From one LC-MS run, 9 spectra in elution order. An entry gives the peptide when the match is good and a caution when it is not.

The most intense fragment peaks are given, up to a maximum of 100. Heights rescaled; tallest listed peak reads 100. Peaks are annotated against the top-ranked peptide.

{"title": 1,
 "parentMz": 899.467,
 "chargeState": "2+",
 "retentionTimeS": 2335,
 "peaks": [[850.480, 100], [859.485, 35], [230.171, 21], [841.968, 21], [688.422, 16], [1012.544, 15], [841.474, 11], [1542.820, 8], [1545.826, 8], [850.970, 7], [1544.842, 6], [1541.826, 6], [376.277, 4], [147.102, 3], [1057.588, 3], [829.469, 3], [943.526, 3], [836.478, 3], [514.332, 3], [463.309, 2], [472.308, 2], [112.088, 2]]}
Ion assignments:
| m/z | ion |
|---|---|
| 112.09 | R-NH3 immonium |
| 230.17 | whole tag |
| 376.28 | y1 |
| 463.31 | y2 |
| 514.33 | b2 |
| 688.42 | y4 |
| 829.47 | b5 |
| 850.48 | prec-H3PO4++ |
| 943.53 | b7 |
| 1012.54 | b8-H3PO4 |
| 1057.59 | y9-H3PO4 |
Top hit: (+229.16)-QRESVGGS(+79.97)PQSK(+229.16)
Certainty: high
Calculated monoisotopic mass: 1796.9188 Da; Share of listed intensity explained: 61%; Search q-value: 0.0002; Protein's organism: Mus musculus

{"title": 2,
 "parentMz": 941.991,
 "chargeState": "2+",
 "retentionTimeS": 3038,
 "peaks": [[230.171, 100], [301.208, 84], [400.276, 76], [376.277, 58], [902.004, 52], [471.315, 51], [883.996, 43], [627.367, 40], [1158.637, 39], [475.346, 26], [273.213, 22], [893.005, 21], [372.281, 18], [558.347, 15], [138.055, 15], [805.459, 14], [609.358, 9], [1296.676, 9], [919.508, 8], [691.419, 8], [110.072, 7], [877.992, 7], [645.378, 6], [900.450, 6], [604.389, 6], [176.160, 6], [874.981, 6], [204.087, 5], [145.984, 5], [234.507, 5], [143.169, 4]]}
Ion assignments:
| m/z | ion |
|---|---|
| 230.17 | whole tag |
| 273.21 | a1 |
| 301.21 | b1 |
| 372.28 | a2 |
| 376.28 | y1 |
| 400.28 | b2 |
| 471.32 | b3 |
| 475.35 | y2 |
| 558.35 | b4 |
| 604.39 | y3 |
| 627.37 | b5-H3PO4 |
| 691.42 | y4 |
| 805.46 | y5 |
| 893.01 | prec-H3PO4++ |
| 919.51 | y6 |
| 1158.64 | y9 |
Top hit: (+229.16)-AVASS(+79.97)PAANNSEVK(+229.16)
Certainty: high
Calculated monoisotopic mass: 1881.9603 Da; Share of listed intensity explained: 76%; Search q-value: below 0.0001; Protein's organism: Mus musculus

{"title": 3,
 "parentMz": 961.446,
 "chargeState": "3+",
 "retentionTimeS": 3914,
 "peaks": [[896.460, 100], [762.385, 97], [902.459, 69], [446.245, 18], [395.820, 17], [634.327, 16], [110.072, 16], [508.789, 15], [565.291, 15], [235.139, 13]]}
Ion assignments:
| m/z | ion |
|---|---|
| 110.07 | H immonium |
| 446.25 | b2 |
| 508.79 | y9++ |
| 634.33 | b4 |
| 762.39 | b5 |
Top hit: (+229.16)-SETSQPPTPGS(+79.97)PSHS(+79.97)PLHSGPRPR
Certainty: very low
Not ruled out: (+229.16)-SETSQPPT(+79.97)PGSPSHS(+79.97)PLHSGPRPR [very low]; (+229.16)-SETSQPPT(+79.97)PGS(+79.97)PSHSPLHSGPRPR [very low]; (+229.16)-SETSQPPTPGSPS(+79.97)HS(+79.97)PLHSGPRPR [very low]

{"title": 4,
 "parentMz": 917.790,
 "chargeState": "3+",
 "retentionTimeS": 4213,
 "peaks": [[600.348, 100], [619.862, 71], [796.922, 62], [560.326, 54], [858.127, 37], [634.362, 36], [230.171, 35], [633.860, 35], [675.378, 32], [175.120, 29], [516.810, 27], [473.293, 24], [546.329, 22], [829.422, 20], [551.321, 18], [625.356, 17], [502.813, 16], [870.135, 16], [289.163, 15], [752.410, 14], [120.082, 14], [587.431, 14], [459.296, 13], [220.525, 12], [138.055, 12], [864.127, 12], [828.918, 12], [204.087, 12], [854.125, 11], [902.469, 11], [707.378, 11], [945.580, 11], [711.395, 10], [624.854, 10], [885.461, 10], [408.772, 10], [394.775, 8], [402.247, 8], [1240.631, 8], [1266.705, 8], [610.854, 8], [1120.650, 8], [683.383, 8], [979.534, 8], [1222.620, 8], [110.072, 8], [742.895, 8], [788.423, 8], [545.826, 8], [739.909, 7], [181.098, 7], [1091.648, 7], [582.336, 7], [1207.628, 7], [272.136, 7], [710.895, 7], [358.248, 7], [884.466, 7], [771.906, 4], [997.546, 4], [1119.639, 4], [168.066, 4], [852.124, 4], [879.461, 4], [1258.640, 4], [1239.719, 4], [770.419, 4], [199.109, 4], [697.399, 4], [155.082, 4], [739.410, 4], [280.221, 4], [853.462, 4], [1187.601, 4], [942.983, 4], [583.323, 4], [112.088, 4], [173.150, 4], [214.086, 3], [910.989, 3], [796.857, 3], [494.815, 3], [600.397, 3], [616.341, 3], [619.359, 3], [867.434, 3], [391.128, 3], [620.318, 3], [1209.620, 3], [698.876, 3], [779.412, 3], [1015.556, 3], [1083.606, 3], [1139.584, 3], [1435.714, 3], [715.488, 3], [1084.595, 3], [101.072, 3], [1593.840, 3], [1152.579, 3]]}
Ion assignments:
| m/z | ion |
|---|---|
| 101.07 | Q immonium |
| 112.09 | R-NH3 immonium |
| 120.08 | F immonium |
| 175.12 | y1 |
| 181.10 | int. PT-H2O |
| 199.11 | int. PT |
| 230.17 | whole tag |
| 272.14 | y2-NH3 |
| 289.16 | y2 |
| 358.25 | b2++ |
| 391.13 | int. M(+15.99)AGD |
| 402.25 | y3 |
| 408.77 | b3++ |
| 473.29 | b4++ |
| 516.81 | b5++ |
| 551.32 | b6-H2O++ |
| 560.33 | b6++ |
| 582.34 | y5-H2O |
| 583.32 | y5-NH3 |
| 587.43 | b1 |
| 600.35 | y5 |
| 624.85 | b7-H2O++ |
| 633.86 | b7++ |
| 634.36 | b7++ isotope |
| 683.38 | y6-H3PO4 |
| 707.38 | b8++ |
| 715.49 | b2 |
| 742.90 | b9++ |
| 770.42 | y7-H3PO4 |
| 828.92 | b11++ |
| 829.42 | b11++ isotope |
| 884.47 | y8-H3PO4 |
| 885.46 | b12++ |
| 945.58 | b4 |
| 997.55 | y9-H3PO4 |
| 1091.65 | a6 |
| 1119.64 | b6 |
| 1240.63 | y12-H3PO4 |
| 1266.71 | b7 |
Top hit: (+229.16)-K(+229.16)QTESSFM(+15.99)AGDINST(+79.97)PTLNR
Certainty: fairly high
Calculated monoisotopic mass: 2750.3352 Da; Share of listed intensity explained: 51%; Protein's organism: Mus musculus

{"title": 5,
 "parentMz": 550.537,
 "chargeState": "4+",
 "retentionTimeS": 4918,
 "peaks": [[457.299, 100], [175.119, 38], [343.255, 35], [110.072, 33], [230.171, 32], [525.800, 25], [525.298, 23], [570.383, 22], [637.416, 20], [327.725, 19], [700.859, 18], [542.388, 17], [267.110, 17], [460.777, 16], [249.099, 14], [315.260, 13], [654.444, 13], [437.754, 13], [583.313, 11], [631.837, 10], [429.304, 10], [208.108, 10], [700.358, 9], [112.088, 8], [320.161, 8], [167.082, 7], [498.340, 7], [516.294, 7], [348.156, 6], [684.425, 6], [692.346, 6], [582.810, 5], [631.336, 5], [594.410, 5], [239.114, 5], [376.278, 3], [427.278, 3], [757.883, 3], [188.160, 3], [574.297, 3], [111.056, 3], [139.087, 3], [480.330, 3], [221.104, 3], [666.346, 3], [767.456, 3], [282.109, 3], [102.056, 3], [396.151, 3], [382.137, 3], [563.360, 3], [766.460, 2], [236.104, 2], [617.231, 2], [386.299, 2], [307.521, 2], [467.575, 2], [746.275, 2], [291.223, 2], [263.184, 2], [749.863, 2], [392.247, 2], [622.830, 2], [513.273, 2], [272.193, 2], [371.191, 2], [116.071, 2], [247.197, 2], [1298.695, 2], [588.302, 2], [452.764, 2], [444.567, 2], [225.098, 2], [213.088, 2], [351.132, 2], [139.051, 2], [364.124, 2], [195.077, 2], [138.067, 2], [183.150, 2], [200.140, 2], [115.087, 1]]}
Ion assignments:
| m/z | ion |
|---|---|
| 102.06 | E immonium |
| 110.07 | H immonium |
| 112.09 | R-NH3 immonium |
| 175.12 | y1 |
| 213.09 | int. PD |
| 230.17 | whole tag |
| 239.11 | int. EH-CO |
| 249.10 | int. EH-H2O |
| 267.11 | int. EH |
| 307.52 | y7+++ |
| 315.26 | a1 |
| 327.73 | y5++ |
| 343.26 | b1 |
| 364.12 | int. DEH-H2O |
| 382.14 | int. DEH |
| 392.25 | y6++ |
| 396.15 | int. EHE |
| 427.28 | y3-NH3 |
| 429.30 | a2 |
| 457.30 | b2 |
| 460.78 | y7++ |
| 480.33 | int. PLLR |
| 516.29 | y8-H2O++ |
| 525.30 | y8++ |
| 525.80 | y8++ isotope |
| 542.39 | a3 |
| 570.38 | b3 |
| 574.30 | y9-NH3++ |
| 582.81 | y9++ |
| 622.83 | y10-NH3++ |
| 631.34 | y10++ |
| 637.42 | y5-NH3 |
| 654.44 | y5 |
| 684.43 | b4 |
| 766.46 | y6-NH3 |
Top hit: (+229.16)-LNINSS(+79.97)PDEHEPLLRR
Certainty: medium
Not ruled out: (+229.16)-LNINS(+79.97)SPDEHEPLLRR [very low]
Protein's organism: Mus musculus

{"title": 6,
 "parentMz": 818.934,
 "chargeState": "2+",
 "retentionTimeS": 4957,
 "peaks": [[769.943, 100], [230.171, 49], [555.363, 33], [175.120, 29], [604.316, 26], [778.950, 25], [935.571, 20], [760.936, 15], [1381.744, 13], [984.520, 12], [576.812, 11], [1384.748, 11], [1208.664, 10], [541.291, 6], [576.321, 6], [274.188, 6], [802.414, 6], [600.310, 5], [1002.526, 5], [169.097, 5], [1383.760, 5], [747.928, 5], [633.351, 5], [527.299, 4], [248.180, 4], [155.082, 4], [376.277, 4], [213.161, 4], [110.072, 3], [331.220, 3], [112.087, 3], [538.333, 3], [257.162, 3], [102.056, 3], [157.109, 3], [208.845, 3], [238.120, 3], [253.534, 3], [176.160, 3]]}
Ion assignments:
| m/z | ion |
|---|---|
| 102.06 | E immonium |
| 112.09 | R-NH3 immonium |
| 157.11 | y1-H2O |
| 169.10 | int. PA |
| 175.12 | y1 |
| 213.16 | int. LV |
| 230.17 | whole tag |
| 257.16 | y2-NH3 |
| 274.19 | y2 |
| 331.22 | b1 |
| 538.33 | y5-NH3 |
| 555.36 | y5 |
| 576.32 | y11-H3PO4++ |
| 604.32 | b4 |
| 769.94 | prec-H3PO4++ |
| 802.41 | b6 |
| 935.57 | y9-H3PO4 |
| 984.52 | b8-H3PO4 |
| 1208.66 | y12-H3PO4 |
Top hit: (+229.16)-TGSEPTLS(+79.97)PALVR
Certainty: high
Calculated monoisotopic mass: 1635.8436 Da; Share of listed intensity explained: 70%; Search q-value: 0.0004; Protein's organism: Mus musculus

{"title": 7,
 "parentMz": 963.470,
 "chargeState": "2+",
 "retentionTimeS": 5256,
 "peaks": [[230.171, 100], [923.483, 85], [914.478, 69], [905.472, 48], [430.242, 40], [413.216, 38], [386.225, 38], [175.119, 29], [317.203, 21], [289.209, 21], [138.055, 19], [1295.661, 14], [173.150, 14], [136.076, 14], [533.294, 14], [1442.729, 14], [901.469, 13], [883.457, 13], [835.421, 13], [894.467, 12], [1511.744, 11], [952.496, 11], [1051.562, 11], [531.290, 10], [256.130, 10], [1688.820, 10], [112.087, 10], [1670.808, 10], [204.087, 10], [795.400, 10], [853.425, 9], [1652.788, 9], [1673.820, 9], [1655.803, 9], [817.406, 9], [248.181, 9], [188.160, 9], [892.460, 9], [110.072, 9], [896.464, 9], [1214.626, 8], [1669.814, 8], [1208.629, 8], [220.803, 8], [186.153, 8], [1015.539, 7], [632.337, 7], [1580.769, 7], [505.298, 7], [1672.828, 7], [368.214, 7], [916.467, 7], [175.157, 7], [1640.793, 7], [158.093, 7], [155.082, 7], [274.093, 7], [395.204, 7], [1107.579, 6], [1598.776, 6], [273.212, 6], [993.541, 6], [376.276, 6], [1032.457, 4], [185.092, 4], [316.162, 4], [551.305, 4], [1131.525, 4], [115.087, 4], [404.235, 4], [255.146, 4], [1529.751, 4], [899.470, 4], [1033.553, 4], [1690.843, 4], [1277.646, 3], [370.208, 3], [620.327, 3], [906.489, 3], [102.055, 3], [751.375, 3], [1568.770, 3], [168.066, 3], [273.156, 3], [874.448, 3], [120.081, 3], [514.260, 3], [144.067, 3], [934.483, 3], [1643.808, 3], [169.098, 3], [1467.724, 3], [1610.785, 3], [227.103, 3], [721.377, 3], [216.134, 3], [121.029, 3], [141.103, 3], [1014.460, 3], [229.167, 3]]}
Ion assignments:
| m/z | ion |
|---|---|
| 112.09 | R-NH3 immonium |
| 120.08 | F immonium |
| 136.08 | Y immonium |
| 158.09 | y1-NH3 |
| 175.12 | y1 |
| 230.17 | whole tag |
| 256.13 | int. TPG |
| 289.21 | a1 |
| 316.16 | y3-NH3 |
| 317.20 | b1 |
| 386.23 | b2-H3PO4 |
| 413.22 | y4-NH3 |
| 430.24 | y4 |
| 514.26 | y5-NH3 |
| 531.29 | y5 |
| 533.29 | b3-H3PO4 |
| 620.33 | b4-H3PO4 |
| 632.34 | y6 |
| 721.38 | b5-H3PO4 |
| 795.40 | y7 |
| 835.42 | b6-H3PO4 |
| 894.47 | y8 |
| 914.48 | prec-H3PO4++ |
| 934.48 | b7-H3PO4 |
| 993.54 | y9 |
| 1014.46 | b7-H2O |
| 1032.46 | b7 |
| 1033.55 | b8-H3PO4 |
| 1107.58 | y10 |
| 1131.53 | b8 |
| 1208.63 | y11 |
| 1277.65 | y12-H2O |
| 1295.66 | y12 |
| 1442.73 | y13 |
| 1511.74 | y14-H3PO4 |
Top hit: (+229.16)-SS(+79.97)FSTNVVYTTPGTR
Certainty: fairly high
Not ruled out: (+229.16)-SSFS(+79.97)TNVVYTTPGTR [very low]
Calculated monoisotopic mass: 1924.9135 Da; Share of listed intensity explained: 51%; Protein's organism: Mus musculus

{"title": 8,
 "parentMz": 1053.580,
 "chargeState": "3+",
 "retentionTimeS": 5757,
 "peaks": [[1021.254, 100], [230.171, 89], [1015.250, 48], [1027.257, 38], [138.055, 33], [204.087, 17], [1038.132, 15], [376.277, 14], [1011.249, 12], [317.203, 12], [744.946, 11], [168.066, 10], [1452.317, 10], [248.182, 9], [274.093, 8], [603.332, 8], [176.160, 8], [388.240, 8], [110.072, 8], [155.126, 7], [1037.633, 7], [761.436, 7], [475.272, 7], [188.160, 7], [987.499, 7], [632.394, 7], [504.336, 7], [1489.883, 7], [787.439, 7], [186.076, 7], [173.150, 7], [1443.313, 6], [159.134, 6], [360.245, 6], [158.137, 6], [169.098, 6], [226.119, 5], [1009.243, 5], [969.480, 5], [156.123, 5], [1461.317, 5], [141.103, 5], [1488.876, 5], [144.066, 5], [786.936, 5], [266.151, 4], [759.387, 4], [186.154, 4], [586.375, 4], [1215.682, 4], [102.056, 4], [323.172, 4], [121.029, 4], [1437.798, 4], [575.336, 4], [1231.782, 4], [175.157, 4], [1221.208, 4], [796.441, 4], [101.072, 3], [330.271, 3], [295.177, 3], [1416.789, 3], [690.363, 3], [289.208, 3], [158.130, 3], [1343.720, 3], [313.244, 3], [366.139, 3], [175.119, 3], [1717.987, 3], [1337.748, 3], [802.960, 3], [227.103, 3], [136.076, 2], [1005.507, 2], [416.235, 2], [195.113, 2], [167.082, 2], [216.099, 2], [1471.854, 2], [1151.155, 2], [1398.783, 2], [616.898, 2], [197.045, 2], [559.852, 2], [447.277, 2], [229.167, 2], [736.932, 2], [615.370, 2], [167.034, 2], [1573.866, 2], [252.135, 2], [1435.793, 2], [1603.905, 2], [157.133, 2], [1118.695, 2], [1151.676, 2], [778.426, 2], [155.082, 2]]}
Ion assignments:
| m/z | ion |
|---|---|
| 101.07 | Q immonium |
| 102.06 | E immonium |
| 230.17 | whole tag |
| 289.21 | a1 |
| 317.20 | b1 |
| 360.25 | a2 |
| 376.28 | y1 |
| 388.24 | b2 |
| 447.28 | a3 |
| 475.27 | b3 |
| 504.34 | y2 |
| 559.85 | y5++ |
| 575.34 | a4 |
| 603.33 | b4 |
| 615.37 | y3-NH3 |
| 632.39 | y3 |
| 690.36 | b5 |
| 744.95 | y8++ |
| 759.39 | b6-H3PO4 |
| 761.44 | y4 |
| 786.94 | b11-H3PO4++ |
| 787.44 | b11-H3PO4++ isotope |
| 987.50 | b8-H3PO4 |
| 1037.63 | y11++ |
| 1038.13 | y11++ isotope |
| 1118.70 | y5 |
| 1151.68 | y13++ |
| 1231.78 | y6 |
| 1471.85 | y8-NH3 |
| 1488.88 | y8 |
| 1489.88 | y8 isotope |
| 1603.91 | y9 |
Top hit: (+229.16)-SASQSS(+79.97)LDK(+229.16)LDQELK(+229.16)EQQK(+229.16)
Certainty: fairly high
Calculated monoisotopic mass: 3157.7043 Da; Share of listed intensity explained: 35%; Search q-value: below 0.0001; Protein's organism: Mus musculus

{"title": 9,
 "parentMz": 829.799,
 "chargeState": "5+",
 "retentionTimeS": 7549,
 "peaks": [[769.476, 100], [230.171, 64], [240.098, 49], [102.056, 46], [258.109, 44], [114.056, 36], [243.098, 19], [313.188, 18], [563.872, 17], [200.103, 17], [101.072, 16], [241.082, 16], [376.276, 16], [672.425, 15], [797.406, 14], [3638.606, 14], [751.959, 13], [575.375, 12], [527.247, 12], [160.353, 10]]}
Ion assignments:
| m/z | ion |
|---|---|
| 101.07 | Q immonium |
| 102.06 | E immonium |
| 114.06 | b1 |
| 200.10 | int. AQ |
| 230.17 | whole tag |
| 240.10 | int. EQ-H2O |
| 243.10 | b2 |
| 258.11 | int. EQ |
| 313.19 | int. QLA |
| 376.28 | y1 |
| 563.87 | y6++ |
| 575.38 | y3 |
| 672.43 | y4 |
| 751.96 | y9++ |
| 769.48 | y5 |
Top hit: (+42.01)-AEQEPT(+79.97)AEQLAQIAAENEEDEHSVNYK(+229.16)PPAQK(+229.16)
Certainty: low
Not ruled out: (+42.01)-AEQEPTAEQLAQIAAENEEDEHS(+79.97)VNYK(+229.16)PPAQK(+229.16) [very low]
Protein's organism: Mus musculus

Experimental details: Sample from Mus musculus. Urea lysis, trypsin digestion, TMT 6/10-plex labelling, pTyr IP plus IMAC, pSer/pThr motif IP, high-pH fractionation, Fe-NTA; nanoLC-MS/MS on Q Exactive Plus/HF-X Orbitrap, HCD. Digestion protease: trypsin. Which fragmentation method? HCD.